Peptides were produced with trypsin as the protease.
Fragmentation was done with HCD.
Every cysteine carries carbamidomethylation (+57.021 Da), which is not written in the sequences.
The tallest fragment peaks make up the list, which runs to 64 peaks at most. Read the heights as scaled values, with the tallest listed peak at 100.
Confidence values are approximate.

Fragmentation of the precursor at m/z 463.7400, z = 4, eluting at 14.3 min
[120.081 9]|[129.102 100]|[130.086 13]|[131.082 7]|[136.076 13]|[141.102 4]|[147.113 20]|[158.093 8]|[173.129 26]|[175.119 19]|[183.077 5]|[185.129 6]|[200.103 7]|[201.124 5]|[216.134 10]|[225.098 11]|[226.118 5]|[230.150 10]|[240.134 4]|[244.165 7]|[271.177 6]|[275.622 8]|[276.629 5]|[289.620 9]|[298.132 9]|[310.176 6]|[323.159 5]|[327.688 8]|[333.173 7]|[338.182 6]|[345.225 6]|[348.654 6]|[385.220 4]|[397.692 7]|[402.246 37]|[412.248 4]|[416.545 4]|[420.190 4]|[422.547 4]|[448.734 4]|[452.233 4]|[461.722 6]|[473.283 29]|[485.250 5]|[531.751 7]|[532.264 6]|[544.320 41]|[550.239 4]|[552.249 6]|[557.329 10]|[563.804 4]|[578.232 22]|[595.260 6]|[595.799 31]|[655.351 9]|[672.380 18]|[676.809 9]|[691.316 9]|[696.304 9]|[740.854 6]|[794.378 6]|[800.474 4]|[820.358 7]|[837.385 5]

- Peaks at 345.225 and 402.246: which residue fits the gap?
  A difference of 57.021 is observed; it matches glycine (G), residue mass 57.021.

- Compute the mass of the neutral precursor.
  The expression (m/z − 1.00728) × 4 evaluates to 1850.931 Da.

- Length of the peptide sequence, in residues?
  16 residues.

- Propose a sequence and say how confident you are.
  [Carbamyl]-HREELEQSKQAAGGLR
Reliability: 99%

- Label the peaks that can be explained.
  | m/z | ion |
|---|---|
| 158.09 | y1-NH3 |
| 175.12 | y1 |
| 200.10 | int AAG |
| 225.10 | b3-NH3++ |
| 271.18 | y2-NH3 |
| 289.62 | b4-NH3++ |
| 298.13 | b4++ |
| 345.23 | y3 |
| 385.22 | y4-NH3 |
| 402.25 | y4 |
| 473.28 | y5 |
| 544.32 | y6 |
| 563.80 | y11-H2O++ |
| 578.23 | b4-NH3 |
| 595.26 | b4 |
| 655.35 | y7-NH3 |
| 672.38 | y7 |
| 691.32 | b5-NH3 |
| 800.47 | y8 |
| 820.36 | b6-NH3 |
| 837.39 | b6 |

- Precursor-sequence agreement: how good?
  m/z (calc) = 463.7410; error = -2.1 ppm.